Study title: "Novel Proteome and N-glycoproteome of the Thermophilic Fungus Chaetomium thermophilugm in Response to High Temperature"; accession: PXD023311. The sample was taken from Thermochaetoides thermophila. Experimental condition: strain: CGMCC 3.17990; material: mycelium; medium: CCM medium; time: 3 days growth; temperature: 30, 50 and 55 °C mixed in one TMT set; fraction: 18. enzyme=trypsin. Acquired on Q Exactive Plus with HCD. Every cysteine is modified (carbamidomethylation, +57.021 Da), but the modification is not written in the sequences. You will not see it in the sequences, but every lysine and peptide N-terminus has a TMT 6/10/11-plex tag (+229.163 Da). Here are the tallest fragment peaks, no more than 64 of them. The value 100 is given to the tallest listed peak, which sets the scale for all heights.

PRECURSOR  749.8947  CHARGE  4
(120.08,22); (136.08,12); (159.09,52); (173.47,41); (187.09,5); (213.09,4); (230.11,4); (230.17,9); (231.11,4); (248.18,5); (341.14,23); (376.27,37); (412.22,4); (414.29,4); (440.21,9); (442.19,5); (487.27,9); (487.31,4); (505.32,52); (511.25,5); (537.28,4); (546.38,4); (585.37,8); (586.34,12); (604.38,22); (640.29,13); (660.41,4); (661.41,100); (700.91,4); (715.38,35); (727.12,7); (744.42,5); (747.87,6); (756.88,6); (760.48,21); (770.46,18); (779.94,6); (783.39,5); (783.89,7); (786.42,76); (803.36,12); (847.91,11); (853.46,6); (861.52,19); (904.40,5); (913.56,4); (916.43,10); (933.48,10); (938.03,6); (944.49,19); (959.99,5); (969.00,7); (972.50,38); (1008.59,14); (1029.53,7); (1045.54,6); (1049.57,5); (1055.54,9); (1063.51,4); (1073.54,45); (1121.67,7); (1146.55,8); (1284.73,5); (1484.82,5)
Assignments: 376.27 y1+, 505.32 y2+, 604.38 y3+, 661.41 y4+, 760.48 y5+, 861.52 y6+, 1008.59 y7+, 1121.67 y8+, 1284.73 y9+, 1484.82 y11+, 487.27 b2+, 586.34 b3+, 715.38 b4+, 786.42 b5+, 972.50 b6+, 1073.54 b7+, 487.31 y2-H2O+, 1055.54 b7-H2O+, 1045.54 a7+, 213.09 int. PD, 341.14 int. PDQ, 440.21 int. PDQV, 442.19 int. TPDQ, 511.25 int. PDQVA, 640.29 int. PDQVAE, 120.08 imm. F, 136.08 imm. Y, 159.09 imm. W, 230.17 cleaved tag
Best candidate: QEVEAWTPDQVAEYLFTVGVEK
Match probability: 99%
Molecular formula: C132[13C]8H212N28[15N]2O42; Theoretical neutral mass: 2995.5584 Da; Mass error: -2.9 ppm; Intensity explained: 71%; Bond coverage: 16 of 21; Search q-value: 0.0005; Protein match: Uncharacterized protein (CTHT_0052600, G0SDQ3); Location: 210-231; Taxon: Chaetomium thermophilum; Order not fixed by the main ion series: Q1-E2, P8-V11, A12-E13